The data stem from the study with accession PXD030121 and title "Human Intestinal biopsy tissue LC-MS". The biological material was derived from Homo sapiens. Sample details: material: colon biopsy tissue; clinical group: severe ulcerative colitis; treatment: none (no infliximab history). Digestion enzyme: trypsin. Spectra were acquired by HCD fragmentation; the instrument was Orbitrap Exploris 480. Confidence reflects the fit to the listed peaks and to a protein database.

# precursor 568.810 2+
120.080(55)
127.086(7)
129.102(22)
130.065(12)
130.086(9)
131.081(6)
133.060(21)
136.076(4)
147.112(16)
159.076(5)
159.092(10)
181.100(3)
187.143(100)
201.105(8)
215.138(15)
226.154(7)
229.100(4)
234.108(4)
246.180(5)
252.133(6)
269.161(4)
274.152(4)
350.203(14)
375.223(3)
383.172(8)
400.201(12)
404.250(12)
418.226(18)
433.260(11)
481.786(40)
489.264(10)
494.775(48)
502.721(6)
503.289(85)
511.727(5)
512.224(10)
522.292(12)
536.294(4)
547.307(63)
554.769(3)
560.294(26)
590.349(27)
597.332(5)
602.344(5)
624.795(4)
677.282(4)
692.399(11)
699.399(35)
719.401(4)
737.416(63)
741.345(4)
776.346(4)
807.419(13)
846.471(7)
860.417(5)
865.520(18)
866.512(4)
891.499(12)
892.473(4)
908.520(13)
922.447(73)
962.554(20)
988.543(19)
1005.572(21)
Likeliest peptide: MPK[+43.0058]FSVSGLK (confidence 90%)
PTMs: carbamylation on K3
Molecular formula: C51H85N13O14S
Calculated monoisotopic mass: 1135.6060 Da
Matched intensity: 43%
Bonds covered: 6 of 9
Protein match: Neuroblast differentiation-associated protein AHNAK (AHNAK, Q09666)
Location: 3479-3488
Precursor neutral mass: 1135.605 Da
Order not shown by the fragments: S5-V6, S7-L9
Fragment assignments:
120.080: imm. F
129.102: y1-H2O
130.086: y1-NH3
147.112: y1
201.105: a2
229.100: b2
269.161: int(PK[+43.0058])
383.172: b3-NH3
400.201: b3
404.250: y4
494.775: y9-NH3^2
503.289: y9^2
560.294: prec-NH3^2
590.349: y6
719.401: y7-H2O
737.416: y7
891.499: y8-NH3
908.520: y8
988.543: y9-NH3
1005.572: y9